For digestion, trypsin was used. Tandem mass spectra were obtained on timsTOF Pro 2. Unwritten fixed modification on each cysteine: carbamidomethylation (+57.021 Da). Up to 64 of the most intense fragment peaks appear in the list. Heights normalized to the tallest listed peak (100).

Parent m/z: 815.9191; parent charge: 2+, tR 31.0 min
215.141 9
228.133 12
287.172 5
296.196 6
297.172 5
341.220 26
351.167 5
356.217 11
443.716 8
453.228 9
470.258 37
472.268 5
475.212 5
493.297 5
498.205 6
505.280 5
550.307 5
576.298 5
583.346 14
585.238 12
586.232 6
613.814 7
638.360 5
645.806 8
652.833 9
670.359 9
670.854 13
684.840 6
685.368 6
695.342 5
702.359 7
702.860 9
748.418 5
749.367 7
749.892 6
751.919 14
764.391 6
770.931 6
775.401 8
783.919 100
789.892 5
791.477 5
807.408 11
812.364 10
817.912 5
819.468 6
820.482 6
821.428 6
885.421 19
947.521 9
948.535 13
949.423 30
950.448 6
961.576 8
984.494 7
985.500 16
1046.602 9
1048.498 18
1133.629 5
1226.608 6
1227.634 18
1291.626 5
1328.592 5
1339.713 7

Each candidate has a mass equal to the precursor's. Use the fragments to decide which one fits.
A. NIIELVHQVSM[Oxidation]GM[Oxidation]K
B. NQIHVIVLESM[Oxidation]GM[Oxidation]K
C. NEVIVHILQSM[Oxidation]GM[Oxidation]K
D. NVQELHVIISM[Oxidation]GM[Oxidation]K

Answer: A
The number of matched b and y ions is 17 for A, 5 for B, 5 for C and 5 for D.

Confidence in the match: confident, 99%
What each peak is: 228.133 (b2) | 287.172 (y3-CH4SO) | 341.220 (b3) | 351.167 (y3) | 356.217 (IIE internal) | 453.228 (b4-NH3) | 470.258 (b4) | 475.212 (y8^2) | 498.205 (y4) | 583.346 (b5) | 585.238 (y5) | 613.814 (y11-CH4SO^2) | 645.806 (y11^2) | 670.359 (y12-CH4SO^2) | 670.854 (y12-CH4SO^2 13C) | 702.359 (y12^2) | 702.860 (y12^2 13C) | 749.892 (y13-H2O^2) | 783.919 (precursor-CH4SO^2) | 791.477 (a7) | 807.408 (precursor-NH3^2) | 812.364 (y7) | 819.468 (b7) | 885.421 (y8-CH4SO) | 947.521 (b8) | 949.423 (y8) | 984.494 (y9-CH4SO) | 1046.602 (b9) | 1048.498 (y9) | 1133.629 (b10)